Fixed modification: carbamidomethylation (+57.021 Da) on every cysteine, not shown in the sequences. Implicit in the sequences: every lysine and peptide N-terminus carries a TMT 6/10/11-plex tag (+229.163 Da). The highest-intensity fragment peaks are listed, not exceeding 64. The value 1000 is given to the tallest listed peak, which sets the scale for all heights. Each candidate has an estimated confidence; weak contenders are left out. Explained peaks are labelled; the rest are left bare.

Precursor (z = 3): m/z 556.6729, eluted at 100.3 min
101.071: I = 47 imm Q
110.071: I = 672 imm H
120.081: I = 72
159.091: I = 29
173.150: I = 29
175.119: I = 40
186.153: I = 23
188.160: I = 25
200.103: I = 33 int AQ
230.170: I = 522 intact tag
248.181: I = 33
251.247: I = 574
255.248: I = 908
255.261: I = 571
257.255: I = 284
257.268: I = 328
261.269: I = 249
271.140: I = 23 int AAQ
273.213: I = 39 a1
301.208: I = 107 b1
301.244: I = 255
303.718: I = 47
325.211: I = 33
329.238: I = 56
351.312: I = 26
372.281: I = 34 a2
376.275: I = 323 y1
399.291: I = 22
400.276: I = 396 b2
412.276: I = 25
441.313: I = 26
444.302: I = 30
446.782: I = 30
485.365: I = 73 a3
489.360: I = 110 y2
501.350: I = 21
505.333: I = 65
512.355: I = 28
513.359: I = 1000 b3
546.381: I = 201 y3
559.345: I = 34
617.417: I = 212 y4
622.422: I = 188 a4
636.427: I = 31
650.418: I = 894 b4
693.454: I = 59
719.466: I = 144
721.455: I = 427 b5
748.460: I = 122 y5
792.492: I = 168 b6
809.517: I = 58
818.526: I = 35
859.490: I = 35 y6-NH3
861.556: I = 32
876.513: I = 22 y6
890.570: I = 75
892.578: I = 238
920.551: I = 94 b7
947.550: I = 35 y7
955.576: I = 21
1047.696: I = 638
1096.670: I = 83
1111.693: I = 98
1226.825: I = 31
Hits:
  AVLHAAQMAGLK	high, 99%
Modified residues: only the fixed ones; Monoisotopic mass: 1666.9958 Da; Explained intensity: 52%; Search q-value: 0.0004; From protein: Hypoxia up-regulated protein 1 (A0A3Q2FCG5); Residues: 185-196; Precursor neutral mass: 1666.997 Da; Order taken from the database: none

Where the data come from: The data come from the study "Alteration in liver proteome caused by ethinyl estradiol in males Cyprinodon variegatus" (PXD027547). This sample is of Cyprinodon variegatus origin. Sample details: run type: fraction series; material: liver; sex: male; TMT mix: 5 ethinyl estradiol 100 ng/L pools and 5 solvent control (DMSO) pools; time: 7 days exposure. The enzyme used for digestion was trypsin. Instrument: LTQ Orbitrap Elite.